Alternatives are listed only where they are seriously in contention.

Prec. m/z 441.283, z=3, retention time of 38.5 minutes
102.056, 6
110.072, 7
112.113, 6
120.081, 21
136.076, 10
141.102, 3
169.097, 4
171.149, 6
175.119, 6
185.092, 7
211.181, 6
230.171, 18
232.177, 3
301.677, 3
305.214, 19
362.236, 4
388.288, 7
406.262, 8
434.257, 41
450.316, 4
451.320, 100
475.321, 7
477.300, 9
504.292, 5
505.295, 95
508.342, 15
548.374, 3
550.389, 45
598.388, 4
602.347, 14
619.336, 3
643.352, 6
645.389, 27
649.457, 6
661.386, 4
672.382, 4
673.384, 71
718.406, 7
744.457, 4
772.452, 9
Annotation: 451.320 = y1 +K(tmtpro), 550.389 = y2 +V, 649.457 = y3 +V, 434.257 = b1 +(tmtpro)-E, 505.295 = b2 +A, 602.347 = b3 +P, 673.384 = b4 +A, 772.452 = b5 +V, 406.262 = a1, 477.300 = a2, 645.389 = a4, 744.457 = a5, 141.102 = int(AP-CO), 169.097 = int(AP), 102.056 = imm. E, 305.214 = intact tag
Best hit: (tmtpro)-EAPAVVK(tmtpro), 99%
Modified residues: a TMTpro tag on the N-terminus and a TMTpro tag on K7; Theoretical neutral mass: 1320.8262 Da; Intensity explained: 73%; Bonds covered: 6 of 6; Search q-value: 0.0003; Precursor neutral mass: 1320.827 Da; Residues whose order the peaks leave open: none

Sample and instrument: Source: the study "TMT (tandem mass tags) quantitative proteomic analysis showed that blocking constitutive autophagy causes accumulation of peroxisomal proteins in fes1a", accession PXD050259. Taxon: Arabidopsis thaliana. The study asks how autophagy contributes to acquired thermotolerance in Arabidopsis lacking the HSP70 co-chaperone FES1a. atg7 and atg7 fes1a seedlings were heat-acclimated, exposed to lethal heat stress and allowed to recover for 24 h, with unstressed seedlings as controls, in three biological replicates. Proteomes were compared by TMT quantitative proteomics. Experimental condition: material: seedlings; medium: MS solid medium. The proteins had been digested by trypsin. Fragmentation was carried out by HCD, with Q Exactive HF as the instrument.